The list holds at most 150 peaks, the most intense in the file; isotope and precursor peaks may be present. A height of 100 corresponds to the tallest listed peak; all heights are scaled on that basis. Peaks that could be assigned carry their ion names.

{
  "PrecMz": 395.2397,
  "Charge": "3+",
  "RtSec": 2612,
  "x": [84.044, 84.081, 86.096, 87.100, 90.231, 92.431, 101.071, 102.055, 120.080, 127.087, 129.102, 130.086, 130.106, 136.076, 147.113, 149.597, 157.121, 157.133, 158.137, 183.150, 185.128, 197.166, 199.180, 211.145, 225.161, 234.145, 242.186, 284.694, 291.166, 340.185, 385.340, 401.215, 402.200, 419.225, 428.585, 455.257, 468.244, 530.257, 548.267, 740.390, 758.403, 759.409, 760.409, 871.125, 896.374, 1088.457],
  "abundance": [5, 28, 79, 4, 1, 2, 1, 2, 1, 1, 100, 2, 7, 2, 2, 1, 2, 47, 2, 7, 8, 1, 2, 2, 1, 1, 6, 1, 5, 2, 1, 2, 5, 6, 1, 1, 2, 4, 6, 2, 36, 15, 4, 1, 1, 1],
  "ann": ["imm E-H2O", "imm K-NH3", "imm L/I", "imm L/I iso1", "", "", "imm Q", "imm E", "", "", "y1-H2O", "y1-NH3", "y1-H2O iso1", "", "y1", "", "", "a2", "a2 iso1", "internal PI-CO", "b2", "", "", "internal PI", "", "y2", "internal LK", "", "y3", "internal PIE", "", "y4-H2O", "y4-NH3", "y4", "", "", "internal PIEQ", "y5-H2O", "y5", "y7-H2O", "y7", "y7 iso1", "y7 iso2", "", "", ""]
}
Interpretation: ALLKPIEQGSK
Confidence in the match: 0.99
PTMs: none
Calculated mass: 1182.6972 Da
Share of listed intensity explained: 95%

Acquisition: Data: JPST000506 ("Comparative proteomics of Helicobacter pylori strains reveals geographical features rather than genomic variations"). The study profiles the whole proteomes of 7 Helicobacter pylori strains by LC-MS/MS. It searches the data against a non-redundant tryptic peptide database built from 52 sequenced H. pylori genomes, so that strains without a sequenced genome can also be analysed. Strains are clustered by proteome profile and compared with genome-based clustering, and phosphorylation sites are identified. Experimental condition: organism: Helicobacter pylori. Enzyme used for proteolysis: trypsin.